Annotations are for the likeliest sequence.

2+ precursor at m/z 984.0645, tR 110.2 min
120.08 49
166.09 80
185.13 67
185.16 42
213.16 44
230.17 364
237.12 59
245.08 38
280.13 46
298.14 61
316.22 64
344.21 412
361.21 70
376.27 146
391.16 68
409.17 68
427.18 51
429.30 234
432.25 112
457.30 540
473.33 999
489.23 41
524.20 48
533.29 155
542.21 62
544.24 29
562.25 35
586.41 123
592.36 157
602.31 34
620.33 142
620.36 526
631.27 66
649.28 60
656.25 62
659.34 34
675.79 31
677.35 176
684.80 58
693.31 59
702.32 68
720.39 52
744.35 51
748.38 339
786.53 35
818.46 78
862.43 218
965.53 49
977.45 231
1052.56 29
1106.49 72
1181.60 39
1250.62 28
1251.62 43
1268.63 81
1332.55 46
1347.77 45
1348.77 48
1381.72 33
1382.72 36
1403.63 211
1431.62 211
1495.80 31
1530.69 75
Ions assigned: 473.33 y2, 457.30 b2, 620.36 b3, 344.21 b1, 230.17 cleaved tag, 429.30 a2, 592.36 a3, 376.27 y1, 586.41 y3, 1268.63 b9, 818.46 b5, 316.22 a1, 649.28 internal PTFSES, 965.53 b6, 120.08 F immonium, 1348.77 y10 13C, 1347.77 y10, 1251.62 b9-H2O 13C, 1181.60 b8, 1382.72 b10 13C, 562.25 internal PTFSE, 786.53 y5, 1381.72 b10, 1052.56 b7, 1250.62 b9-H2O
Peptide candidates:
1. [+229.1629]-NLYPTFSESIIPK[+229.1629] 99%
PTMs: a TMT 6/10/11-plex tag on the N-terminus and a TMT 6/10/11-plex tag on K13
Chemical formula: C87[13C]8H149N17[15N]2O25
Matched intensity: 56%
Cleavages seen: 11 of 12
Protein's organism: Drosophila melanogaster
Order not fixed by the main ion series: P4-T5

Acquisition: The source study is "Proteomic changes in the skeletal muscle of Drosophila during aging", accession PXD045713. Sample species: Drosophila melanogaster. Sample conditions: run type: fraction series; strain: w1118; material: thorax (skeletal muscle), male; mixed conditions: age 1 week and 8 weeks; fraction: 4. The protease used was trypsin. MS2 spectra: HCD, acquired on Orbitrap Fusion.